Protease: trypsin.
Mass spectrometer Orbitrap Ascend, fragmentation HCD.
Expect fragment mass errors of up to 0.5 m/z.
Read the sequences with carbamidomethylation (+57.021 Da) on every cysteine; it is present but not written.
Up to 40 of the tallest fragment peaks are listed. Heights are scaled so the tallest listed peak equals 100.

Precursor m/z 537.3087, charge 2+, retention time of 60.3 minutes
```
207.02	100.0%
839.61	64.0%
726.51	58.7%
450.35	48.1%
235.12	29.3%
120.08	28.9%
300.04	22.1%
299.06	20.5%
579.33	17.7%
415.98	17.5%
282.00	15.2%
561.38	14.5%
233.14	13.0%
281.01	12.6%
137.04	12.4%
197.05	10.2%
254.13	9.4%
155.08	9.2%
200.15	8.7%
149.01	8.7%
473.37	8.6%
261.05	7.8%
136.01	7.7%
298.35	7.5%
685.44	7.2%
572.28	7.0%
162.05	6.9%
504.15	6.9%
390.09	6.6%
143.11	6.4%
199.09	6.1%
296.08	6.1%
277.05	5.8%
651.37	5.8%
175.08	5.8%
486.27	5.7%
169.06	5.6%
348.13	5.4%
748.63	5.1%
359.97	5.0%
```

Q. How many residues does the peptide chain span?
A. 9 residues long.

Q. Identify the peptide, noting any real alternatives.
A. SFLFEPVVK[Label:13C(6)15N(2)]
Est. probability: 0.99

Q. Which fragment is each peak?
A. 120.08 (immonium F), 137.04 (y1-H2O), 155.08 (y1), 207.02 (a2), 235.12 (b2), 254.13 (y2), 348.13 (b3), 450.35 (y4), 561.38 (y5-H2O), 579.33 (y5), 726.51 (y6), 839.61 (y7)

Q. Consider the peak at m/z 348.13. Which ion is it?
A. The ion observed at m/z 348.13 is b3. It represents the first 3 residues (SFL), charge 1+.